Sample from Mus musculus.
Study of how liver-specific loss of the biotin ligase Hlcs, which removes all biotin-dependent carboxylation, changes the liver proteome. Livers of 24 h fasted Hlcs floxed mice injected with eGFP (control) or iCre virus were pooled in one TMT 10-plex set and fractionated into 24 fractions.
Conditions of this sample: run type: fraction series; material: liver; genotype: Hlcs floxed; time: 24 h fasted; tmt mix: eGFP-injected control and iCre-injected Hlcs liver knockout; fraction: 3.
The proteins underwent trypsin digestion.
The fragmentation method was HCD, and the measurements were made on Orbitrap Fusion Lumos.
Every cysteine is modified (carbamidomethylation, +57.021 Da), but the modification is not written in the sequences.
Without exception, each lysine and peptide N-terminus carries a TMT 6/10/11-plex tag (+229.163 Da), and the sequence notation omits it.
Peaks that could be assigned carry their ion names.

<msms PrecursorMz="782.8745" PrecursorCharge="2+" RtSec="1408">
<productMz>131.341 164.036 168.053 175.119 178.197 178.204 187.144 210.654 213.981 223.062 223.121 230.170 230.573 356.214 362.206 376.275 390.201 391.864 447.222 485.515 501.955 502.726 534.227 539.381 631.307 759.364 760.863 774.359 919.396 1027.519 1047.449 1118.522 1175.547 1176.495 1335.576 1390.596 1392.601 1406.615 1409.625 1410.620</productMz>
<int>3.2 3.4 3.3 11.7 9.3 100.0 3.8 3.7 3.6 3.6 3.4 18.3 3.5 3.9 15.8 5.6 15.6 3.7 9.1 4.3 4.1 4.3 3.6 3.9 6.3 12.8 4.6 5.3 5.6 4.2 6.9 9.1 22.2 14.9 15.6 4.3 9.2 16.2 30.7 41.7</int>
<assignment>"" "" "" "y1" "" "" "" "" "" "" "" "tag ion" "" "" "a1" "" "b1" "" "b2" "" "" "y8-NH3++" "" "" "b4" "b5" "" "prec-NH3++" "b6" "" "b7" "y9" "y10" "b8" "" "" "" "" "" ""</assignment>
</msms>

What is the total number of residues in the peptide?
Peptide length = 11 residues.

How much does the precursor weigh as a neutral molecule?
It comes to 1563.734 Da, via (m/z − 1.00728) × 2.

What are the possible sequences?
CGPSQCQETIR (confidence 99%)

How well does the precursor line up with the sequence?
Expected m/z 782.8741; deviation +0.5 ppm.

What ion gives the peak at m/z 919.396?
Assignment for m/z 919.396: b6, i.e. the first 6 residues (CGPSQC), charge 1+.

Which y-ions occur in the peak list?
y1, y9 and y10.